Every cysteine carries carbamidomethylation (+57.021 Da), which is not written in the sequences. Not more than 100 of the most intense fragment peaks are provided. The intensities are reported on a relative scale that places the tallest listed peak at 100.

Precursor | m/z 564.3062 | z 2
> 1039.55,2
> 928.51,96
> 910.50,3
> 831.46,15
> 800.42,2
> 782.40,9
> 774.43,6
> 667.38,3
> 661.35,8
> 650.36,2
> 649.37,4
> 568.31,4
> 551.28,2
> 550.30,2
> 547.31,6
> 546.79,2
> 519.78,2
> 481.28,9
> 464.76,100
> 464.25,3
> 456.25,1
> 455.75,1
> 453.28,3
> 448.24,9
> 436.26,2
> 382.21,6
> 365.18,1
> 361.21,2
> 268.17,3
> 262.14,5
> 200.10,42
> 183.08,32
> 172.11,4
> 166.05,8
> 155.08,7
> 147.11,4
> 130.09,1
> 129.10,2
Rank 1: AQPGLNVSVDK - confident, 99%
Modified residues: none | Intensity explained: 89% | Cleavages seen: 9 of 10 | Measured neutral mass: 1126.598 Da
Peak annotations:
- 147.11: y1
- 262.14: y2
- 361.21: y3
- 448.24: y4
- 547.31: y5
- 661.35: y6
- 774.43: y7
- 831.46: y8
- 928.51: y9
- 464.76: y9++
- 200.10: b2
- 129.10: y1-H2O
- 130.09: y1-NH3
- 910.50: y9-H2O
- 455.75: y9-H2O++
- 456.25: y9-NH3++
- 1039.55: y10-NH3
- 519.78: y10-H2O++
- 183.08: b2-NH3
- 172.11: a2
- 155.08: int PG
- 268.17: int PGL
- 382.21: int PGLN
- 481.28: int PGLNV
- 568.31: int PGLNVS

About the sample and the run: Experimental condition: run type: standard. Fragmentation by HCD. Source: synthetic peptides.